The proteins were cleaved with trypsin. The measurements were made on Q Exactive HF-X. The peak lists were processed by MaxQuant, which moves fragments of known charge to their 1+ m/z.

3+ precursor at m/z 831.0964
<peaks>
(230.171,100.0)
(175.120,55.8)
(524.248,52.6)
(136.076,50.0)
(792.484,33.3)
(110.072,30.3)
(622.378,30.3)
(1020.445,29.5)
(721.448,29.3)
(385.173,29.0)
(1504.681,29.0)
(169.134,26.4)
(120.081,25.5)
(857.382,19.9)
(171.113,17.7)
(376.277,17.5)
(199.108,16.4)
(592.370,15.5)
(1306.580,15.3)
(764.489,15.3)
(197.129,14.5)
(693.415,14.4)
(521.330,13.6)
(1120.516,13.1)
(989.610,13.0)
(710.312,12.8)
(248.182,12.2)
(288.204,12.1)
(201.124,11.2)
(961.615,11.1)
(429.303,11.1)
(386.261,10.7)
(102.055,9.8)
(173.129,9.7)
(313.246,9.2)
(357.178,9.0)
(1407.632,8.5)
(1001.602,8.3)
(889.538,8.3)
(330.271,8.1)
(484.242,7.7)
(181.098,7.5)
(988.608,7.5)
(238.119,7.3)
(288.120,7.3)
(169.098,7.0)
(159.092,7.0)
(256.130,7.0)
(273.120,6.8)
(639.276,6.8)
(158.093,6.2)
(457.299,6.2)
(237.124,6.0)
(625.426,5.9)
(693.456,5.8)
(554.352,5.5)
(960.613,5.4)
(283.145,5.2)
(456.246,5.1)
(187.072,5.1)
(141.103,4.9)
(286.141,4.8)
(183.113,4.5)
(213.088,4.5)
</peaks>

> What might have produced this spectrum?
VTYK[TMT6plex]APVPTGEVYFADSFDR
ID confidence: 99%

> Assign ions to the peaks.
230.171 -> intact tag, 175.120 -> y1, 524.248 -> y4, 136.076 -> immonium Y, 792.484 -> b5, 622.378 -> int(TYK[TMT6plex]), 1020.445 -> y8, 721.448 -> b4, 385.173 -> int(PTGE), 120.081 -> immonium F, 857.382 -> y7, 592.370 -> int(YK[TMT6plex]A), 764.489 -> a5, 693.415 -> int(TYK[TMT6plex]A), 710.312 -> y6, 201.124 -> b2, 102.055 -> immonium E, 173.129 -> a2, 889.538 -> b6, 484.242 -> int(PTGEV), 988.608 -> b7, 238.119 -> int(PTG-H2O), 288.120 -> int(TGE), 256.130 -> int(PTG), 273.120 -> y2-NH3, 639.276 -> y5, 158.093 -> y1-NH3, 625.426 -> int(K[TMT6plex]APV), 693.456 -> a4, 960.613 -> a7, 286.141 -> int(GEV), 183.113 -> b2-H2O

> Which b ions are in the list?
b2, b4, b5, b6 and b7.

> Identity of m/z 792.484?
m/z 792.484: b5, the first 5 residues (VTYKA), charge 1+.

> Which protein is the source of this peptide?
Calnexin (CANX, P27824), residues 58 to 77.

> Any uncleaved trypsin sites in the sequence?
No cut occurred after K4, so the count is 1.